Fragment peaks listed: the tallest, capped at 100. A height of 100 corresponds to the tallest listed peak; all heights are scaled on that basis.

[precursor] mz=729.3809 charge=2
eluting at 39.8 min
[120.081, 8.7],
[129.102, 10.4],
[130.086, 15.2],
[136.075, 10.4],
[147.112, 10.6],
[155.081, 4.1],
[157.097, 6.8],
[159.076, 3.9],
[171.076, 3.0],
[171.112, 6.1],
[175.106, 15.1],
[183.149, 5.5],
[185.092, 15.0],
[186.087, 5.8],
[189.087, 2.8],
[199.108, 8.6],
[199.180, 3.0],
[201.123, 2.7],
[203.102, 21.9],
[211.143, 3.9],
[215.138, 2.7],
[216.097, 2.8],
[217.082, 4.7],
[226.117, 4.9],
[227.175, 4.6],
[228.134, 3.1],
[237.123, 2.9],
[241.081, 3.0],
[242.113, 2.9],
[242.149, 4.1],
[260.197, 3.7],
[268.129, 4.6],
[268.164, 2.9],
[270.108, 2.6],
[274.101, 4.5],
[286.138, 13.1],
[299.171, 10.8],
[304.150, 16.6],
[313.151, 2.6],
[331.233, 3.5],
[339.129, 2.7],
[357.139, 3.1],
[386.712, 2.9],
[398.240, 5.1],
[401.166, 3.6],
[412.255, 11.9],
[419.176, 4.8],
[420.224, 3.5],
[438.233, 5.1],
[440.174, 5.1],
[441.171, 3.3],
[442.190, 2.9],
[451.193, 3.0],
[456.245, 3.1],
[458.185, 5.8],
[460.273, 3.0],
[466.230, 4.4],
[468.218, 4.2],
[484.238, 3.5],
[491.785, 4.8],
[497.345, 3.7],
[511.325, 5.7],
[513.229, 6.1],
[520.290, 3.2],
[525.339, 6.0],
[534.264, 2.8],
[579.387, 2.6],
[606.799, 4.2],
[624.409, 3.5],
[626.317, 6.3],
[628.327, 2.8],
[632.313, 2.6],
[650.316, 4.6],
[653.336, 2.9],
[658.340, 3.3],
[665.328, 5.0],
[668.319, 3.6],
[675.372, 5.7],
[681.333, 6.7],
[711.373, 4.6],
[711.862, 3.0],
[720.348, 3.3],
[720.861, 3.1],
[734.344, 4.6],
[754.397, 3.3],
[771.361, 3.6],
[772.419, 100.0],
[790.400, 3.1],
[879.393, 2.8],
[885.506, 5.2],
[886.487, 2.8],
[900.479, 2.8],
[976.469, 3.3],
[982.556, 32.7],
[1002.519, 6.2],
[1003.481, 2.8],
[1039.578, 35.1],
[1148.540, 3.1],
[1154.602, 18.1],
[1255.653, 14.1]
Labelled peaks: 147.112: y1, 260.197: y2, 331.233: y3, 460.273: y4, 675.372: y6, 772.419: y7, 386.712: y7++, 885.506: y8, 982.556: y9, 491.785: y9++, 1039.578: y10, 520.290: y10++, 1154.602: y11, 1255.653: y12, 628.327: y12++, 203.102: b2, 304.150: b3, 419.176: b4, 129.102: y1-H2O, 130.086: y1-NH3, 658.340: y6-NH3, 185.092: b2-H2O, 286.138: b3-H2O, 401.166: b4-H2O, 458.185: b5-H2O, 668.319: b7-H2O, 175.106: a2, 720.861: precursor-NH3++, 155.081: int. GP, 183.149: int. PL-CO, 189.087: int. TD-CO, 211.143: int. PL, 216.097: int. SQ, 217.082: int. TD, 268.164: int. GPL, 270.108: int. DGP, 274.101: int. TDG, 313.151: int. PSQ, 442.190: int. PSQE, 513.229: int. PSQEA, 626.317: int. PSQEAL
Peptide call: TTTDGPLPSQEALK (prob. 0.99)
Chemical formula: C62H104N16O24 | Calculated monoisotopic mass: 1456.7409 Da | Precursor error: +4.3 ppm | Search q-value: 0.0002 | Observed mass: 1456.747 Da | Order not fixed by the main ion series: S9-Q10

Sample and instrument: Proteins were subjected to digestion with trypsin. Fragmentation used: HCD.